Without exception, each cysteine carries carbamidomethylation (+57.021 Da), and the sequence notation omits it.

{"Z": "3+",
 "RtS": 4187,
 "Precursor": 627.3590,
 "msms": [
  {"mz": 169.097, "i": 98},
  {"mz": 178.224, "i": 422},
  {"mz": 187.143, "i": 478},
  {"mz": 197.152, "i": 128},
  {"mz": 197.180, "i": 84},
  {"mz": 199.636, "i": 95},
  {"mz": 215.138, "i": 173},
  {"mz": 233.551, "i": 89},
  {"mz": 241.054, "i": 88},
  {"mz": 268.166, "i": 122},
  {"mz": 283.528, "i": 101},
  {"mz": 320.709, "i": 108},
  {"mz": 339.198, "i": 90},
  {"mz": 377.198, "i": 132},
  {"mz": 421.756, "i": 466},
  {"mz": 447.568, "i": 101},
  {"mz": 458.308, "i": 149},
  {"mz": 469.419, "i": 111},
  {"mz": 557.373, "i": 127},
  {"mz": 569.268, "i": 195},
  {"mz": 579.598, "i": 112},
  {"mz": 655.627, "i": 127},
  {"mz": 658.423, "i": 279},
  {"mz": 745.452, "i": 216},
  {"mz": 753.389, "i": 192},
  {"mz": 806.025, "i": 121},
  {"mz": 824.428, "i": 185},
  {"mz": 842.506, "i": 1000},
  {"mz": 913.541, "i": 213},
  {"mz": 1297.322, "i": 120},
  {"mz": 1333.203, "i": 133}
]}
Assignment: TLPAVWDLAAPSTVLAVR
Confidence: probable
Modifications: none
Calculated monoisotopic mass: 1879.0567 Da
Mass error: -0.8 ppm
Share of listed intensity explained: 60%
Cleavages seen: 7 of 17
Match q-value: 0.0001
Protein's organism: Mycolicibacterium smegmatis
Observed mass: 1879.055 Da
Order not shown by the fragments: T1-L2, P3-A9, L15-R18
Peak assignments: y4 (458.308), y5 +V (557.373), y6 +T (658.423), y7 +S (745.452), y8 +P (842.506), y8 2+ (421.756), y9 +A (913.541), b2 +TL (215.138), y6-H2O 2+ (320.709), a2 (187.143), internal-PA (169.097), internal-PAV (268.166), internal-PAVWD (569.268)

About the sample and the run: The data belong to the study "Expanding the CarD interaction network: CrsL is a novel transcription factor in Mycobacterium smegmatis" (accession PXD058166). Origin (species): Mycolicibacterium smegmatis. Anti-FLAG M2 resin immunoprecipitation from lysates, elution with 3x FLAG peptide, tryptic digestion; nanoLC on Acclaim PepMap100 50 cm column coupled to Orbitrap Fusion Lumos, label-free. Conditions of this sample: material: cells; genotype: ApeB-FLAG; treatment: anhydrotetracycline induction; dose: 10 ng/mL anhydrotetracycline; time: stationary phase (24 h); medium: Middlebrook 7H9 with 0.2% glycerol and 0.05% Tween 80; extract: anti-FLAG immunoprecipitation eluate. Proteins were proteolysed with trypsin. Instrument: Orbitrap Fusion Lumos, HCD.